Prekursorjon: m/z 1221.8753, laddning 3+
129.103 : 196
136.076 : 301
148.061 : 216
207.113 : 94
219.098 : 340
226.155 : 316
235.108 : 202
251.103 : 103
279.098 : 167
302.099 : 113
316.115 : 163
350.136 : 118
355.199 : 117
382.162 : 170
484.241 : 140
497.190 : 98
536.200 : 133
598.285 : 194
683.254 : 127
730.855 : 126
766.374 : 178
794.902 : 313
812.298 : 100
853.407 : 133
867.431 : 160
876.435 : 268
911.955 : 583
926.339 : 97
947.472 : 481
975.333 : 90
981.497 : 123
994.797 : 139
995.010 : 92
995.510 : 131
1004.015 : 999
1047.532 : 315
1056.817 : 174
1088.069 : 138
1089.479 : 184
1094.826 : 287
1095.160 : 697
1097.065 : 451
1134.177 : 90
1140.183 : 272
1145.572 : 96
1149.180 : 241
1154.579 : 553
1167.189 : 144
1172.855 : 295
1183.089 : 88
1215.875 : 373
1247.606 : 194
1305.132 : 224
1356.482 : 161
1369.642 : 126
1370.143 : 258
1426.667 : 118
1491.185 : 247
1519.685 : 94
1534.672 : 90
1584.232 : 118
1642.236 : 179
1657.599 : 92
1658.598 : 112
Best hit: KPEENPASKFSSASKYAALSVDGEDENEGEDYAE
Conf.: 98%
Also possible: n/a
Modified residues: none | Mass error: +0.6 ppm | Explained intensity: 76% | Bond coverage: 26 of 33 | Protein match: Eukaryotic translation initiation factor 4B (EIF4B, P23588) | Neutral mass: 3662.604 Da
Peak labels:
1004.015: b19++
911.955: b17++
1154.579: b22++
947.472: b18++
1097.065: b21++
1215.875: p-H2O+++
219.098: y2
226.155: b2
1047.532: b20++
794.902: b15++
136.076: Imm-Y
876.435: b16++
1370.143: b26++ 13C
1491.185: b28++
1305.132: b25++
148.061: y1
235.108: int FS
598.285: b5
1247.606: b24++
766.374: b7
382.162: y3
279.098: int DY
316.115: int EGE
1356.482: y12
867.431: b16-H2O++
484.241: b4
1088.069: b21-H2O++
853.407: b8
995.510: b19-NH3++
683.254: y6
730.855: b14++
1369.642: b26++
981.497: b9
350.136: int DYA
1426.667: b27++
1584.232: b30++
355.199: b3
302.099: int DGE
1658.598: y15 13C
251.103: int DY-CO
812.298: y7
497.190: y4
926.339: y8
1145.572: b22-H2O++
207.113: int FS-CO
995.010: b19-H2O++
1657.599: y15
1183.089: b23++

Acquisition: The origin of the sample is Homo sapiens. Recorded for this sample: strain: K562; material: cytoplasmic fraction; extract: total protein; method: nanoLC-MS/MS Q Exactive Plus, data-dependent. Fragmentation = HCD.